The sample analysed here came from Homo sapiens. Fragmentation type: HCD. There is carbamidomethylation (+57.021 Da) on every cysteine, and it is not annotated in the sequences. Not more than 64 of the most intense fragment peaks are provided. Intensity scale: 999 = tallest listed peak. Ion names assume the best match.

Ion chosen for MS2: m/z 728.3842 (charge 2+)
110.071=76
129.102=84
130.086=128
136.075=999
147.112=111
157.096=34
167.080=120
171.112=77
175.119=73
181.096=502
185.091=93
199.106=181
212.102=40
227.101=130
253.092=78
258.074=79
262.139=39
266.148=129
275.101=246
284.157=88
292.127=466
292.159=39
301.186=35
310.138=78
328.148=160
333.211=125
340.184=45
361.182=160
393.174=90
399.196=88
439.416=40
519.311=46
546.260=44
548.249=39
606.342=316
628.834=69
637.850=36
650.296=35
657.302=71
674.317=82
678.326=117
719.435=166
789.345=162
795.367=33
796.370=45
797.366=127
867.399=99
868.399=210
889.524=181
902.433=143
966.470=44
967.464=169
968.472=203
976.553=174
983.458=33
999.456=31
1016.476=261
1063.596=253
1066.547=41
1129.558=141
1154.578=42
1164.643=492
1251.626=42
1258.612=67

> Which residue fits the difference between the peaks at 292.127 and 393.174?
The peaks are 101.047 apart, matching threonine (T) with residue mass 101.048.

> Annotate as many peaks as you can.
y1 147.112, y3 333.211, y5 519.311, y6 606.342, y7 719.435, y9 889.524, y10 976.553, y11 1063.596, y12 1164.643, b2 292.127, b3 393.174, y1-H2O 129.102, y1-NH3 130.086, y13-H2O^2 637.850, b2-NH3 275.101, internal GL 171.112, immonium Y 136.075

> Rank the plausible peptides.
YQTSSGLISSVSVK, probability 0.99

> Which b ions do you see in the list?
b2 and b3.

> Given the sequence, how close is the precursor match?
The expected m/z is 728.3881, making the error -5.4 ppm.

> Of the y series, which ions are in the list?
y1, y3, y5, y6, y7, y9, y10, y11 and y12.

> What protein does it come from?
P2X purinoceptor 1 (P2RX1, P51575), residues 55 to 68.